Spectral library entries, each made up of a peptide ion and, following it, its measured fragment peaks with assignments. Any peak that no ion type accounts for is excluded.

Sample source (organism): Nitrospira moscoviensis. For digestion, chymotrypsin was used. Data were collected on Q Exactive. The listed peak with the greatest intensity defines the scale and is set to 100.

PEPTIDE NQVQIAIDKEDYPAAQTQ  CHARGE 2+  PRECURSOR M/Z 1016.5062
141.103	5	int PA-CO
147.077	35	y1
169.097	11	int PA
200.103	8	int AQ
226.083	24	b2-NH3
228.134	13	int QV
230.114	17	y2-H2O
231.098	8	y2-NH3
240.135	14	int PAA
242.152	4	int QI
243.109	100	b2
248.125	54	y2
283.140	5	int AQT-H2O
301.150	7	int AQT
324.164	4	b3-H2O
325.151	9	b3-NH3
341.220	5	int VQI
342.178	38	b3
358.173	18	y3-H2O
359.160	5	y3-NH3
368.194	25	int PAAQ
376.184	6	y3
429.208	7	y4-H2O
453.213	10	b4-NH3
470.237	22	b4
583.322	16	b5
597.304	9	y6-H2O
615.312	34	y6
637.334	7	b6-NH3
654.360	9	b6
750.416	5	b7-NH3
1254.633	8	b11
1417.689	6	b12
Certainty: very high, 99%

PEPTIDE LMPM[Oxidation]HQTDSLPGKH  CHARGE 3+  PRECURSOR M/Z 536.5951
156.077	100	y1
217.137	71	a2
219.627	7	y4 2+
245.132	8	b2
283.177	50	int PGK
341.192	5	y3
382.154	5	int PM[Oxidation]H
438.246	45	y4
482.200	3	int HQTD
510.215	6	int PM[Oxidation]HQ
560.281	5	y10 2+
638.364	4	y6
650.326	4	y12-CH4SO 2+
682.320	8	y12 2+
726.288	5	int PM[Oxidation]HQTD
854.440	5	y8
965.474	4	y9-NH3
1119.565	5	y10
Certainty: very high, 99%

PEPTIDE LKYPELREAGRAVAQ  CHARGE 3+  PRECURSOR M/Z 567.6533
130.050	10	y1-NH3
136.076	42	imm(Y)
143.118	6	int AV-CO
147.077	19	y1
171.114	4	int AV
199.109	5	int PE-CO
218.114	9	y2
225.161	6	b2-NH3
227.104	5	int PE
242.186	22	b2
328.175	6	y7-NH3 2+
405.250	16	b3
442.255	5	b7-NH3 2+
527.298	5	y5-NH3
535.809	37	y10 2+
640.341	12	y12-NH3 2+
648.856	88	y12 2+
657.365	5	b11 2+
672.383	6	y7
684.376	7	b12-NH3 2+
721.877	12	y13-NH3 2+
730.387	100	y13 2+
794.433	10	y14 2+
794.934	10	y14 2+ M+1
801.419	6	y8
Certainty: very high, 99%

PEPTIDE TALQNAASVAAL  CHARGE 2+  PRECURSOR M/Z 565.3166
84.045	11	imm(Q-NH3)
86.097	100	imm(L/I)
101.072	7	imm(Q)
115.087	10	int AA-CO
132.102	41	y1
143.082	13	int AA
143.118	6	int VA-CO
145.098	6	a2
159.113	3	int SV-CO
171.113	8	int VA
173.093	12	b2
185.129	5	y2-H2O
187.108	4	int SV
203.140	26	y2
240.134	3	int ASV-H2O
242.150	6	int LQ
258.146	3	int ASV
314.147	3	int QNA
528.279	3	b5
582.294	3	b6-NH3
599.316	4	b6
652.338	3	b7-H2O
653.331	3	b7-NH3
670.357	5	b7
739.376	12	b8-H2O
757.386	4	b8
838.442	3	b9-H2O
Certainty: very high, 99%

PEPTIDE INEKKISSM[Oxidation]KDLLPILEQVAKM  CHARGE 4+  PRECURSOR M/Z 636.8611
200.140	100	a2
228.135	54	b2
278.153	61	y2
339.166	38	b3-H2O
349.191	65	y3
357.178	45	b3
371.193	43	int LEQ
448.260	32	y4
559.291	27	y5-NH3
576.320	32	y5
581.332	24	int PILEQ
613.369	24	b5
702.376	41	b12 2+
705.359	55	y6
758.926	44	b13 2+
818.444	76	y7
863.985	24	b15 2+
1028.582	26	y9
Certainty: very high, 99%

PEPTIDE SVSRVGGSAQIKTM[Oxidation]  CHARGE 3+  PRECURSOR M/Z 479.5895
101.072	9	imm(Q)
102.056	4	y1-CH4SO
159.113	100	a2
166.053	9	y1
187.108	14	b2
203.103	4	y2-CH4SO
249.091	6	y2-H2O
267.101	29	y2
309.668	6	y5-H2O 2+
331.199	4	y3-CH4SO
395.197	20	y3
430.243	3	b4
508.281	14	y4
617.319	4	y12-NH3 2+
618.328	5	y5-H2O
619.316	7	y5-NH3
625.831	8	y12 2+
636.340	4	y5
643.354	6	b7
702.391	6	a8
712.372	8	b8-H2O
730.383	10	b8
773.429	8	a9
801.420	5	b9
Certainty: very high, 99%